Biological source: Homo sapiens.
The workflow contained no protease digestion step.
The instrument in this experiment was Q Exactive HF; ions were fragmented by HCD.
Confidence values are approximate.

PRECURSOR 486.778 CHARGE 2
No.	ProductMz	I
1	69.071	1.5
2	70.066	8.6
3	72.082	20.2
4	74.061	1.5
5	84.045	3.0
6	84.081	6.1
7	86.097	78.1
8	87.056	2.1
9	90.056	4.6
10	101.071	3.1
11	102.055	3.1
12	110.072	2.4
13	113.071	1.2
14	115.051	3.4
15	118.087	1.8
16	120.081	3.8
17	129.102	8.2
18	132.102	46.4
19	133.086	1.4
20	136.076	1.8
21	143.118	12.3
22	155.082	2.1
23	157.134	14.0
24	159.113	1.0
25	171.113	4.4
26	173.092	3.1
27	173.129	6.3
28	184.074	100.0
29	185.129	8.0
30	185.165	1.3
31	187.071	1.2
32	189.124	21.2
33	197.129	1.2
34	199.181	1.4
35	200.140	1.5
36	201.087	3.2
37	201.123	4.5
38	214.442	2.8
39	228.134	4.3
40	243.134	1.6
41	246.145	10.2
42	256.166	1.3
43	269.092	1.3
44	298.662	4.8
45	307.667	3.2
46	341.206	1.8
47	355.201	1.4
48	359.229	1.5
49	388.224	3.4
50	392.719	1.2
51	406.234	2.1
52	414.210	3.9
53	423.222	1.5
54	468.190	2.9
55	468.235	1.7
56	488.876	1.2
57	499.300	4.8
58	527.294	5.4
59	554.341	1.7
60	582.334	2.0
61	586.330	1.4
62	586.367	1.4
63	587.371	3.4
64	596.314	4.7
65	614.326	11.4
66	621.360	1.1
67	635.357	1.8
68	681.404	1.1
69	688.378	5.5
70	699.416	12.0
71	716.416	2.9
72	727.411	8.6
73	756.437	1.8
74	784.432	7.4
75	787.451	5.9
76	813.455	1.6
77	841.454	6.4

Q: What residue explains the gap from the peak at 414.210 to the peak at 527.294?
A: Difference 113.084, in line with leucine or isoleucine (L/I) (residue mass 113.084).

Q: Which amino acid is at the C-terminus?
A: L/I, that is, leucine or isoleucine.

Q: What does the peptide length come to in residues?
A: 9 residues in total.

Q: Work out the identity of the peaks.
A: 132.102 (y1); 189.124 (y2); 246.145 (y3); 359.229 (y4); 414.210 (b3); 527.294 (b4); 614.326 (b5); 307.667 (b5^2); 727.411 (b6); 784.432 (b7); 392.719 (b7^2); 841.454 (b8); 171.113 (y2-H2O); 228.134 (y3-H2O); 596.314 (b5-H2O); 298.662 (b5-H2O^2); 355.201 (b6-H2O^2); 499.300 (a4); 586.330 (a5); 699.416 (a6); 756.437 (a7); 813.455 (a8); 87.056 (internal GG-CO); 115.051 (internal GG); 173.129 (internal IS-CO); 201.123 (internal IS); 84.045 (Imm-E-H2O); 86.097 (Imm-L/I); 101.071 (Imm-Q); 102.055 (Imm-E)

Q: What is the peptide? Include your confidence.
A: REQISIGGL
Posterior probability: 0.99
Other contenders: nothing close

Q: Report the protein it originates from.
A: Kinase D-interacting substrate of 220 kDa (KIDINS220, Q9ULH0), residues 1069 to 1077.

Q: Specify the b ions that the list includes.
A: b3, b4, b5, b6, b7 and b8.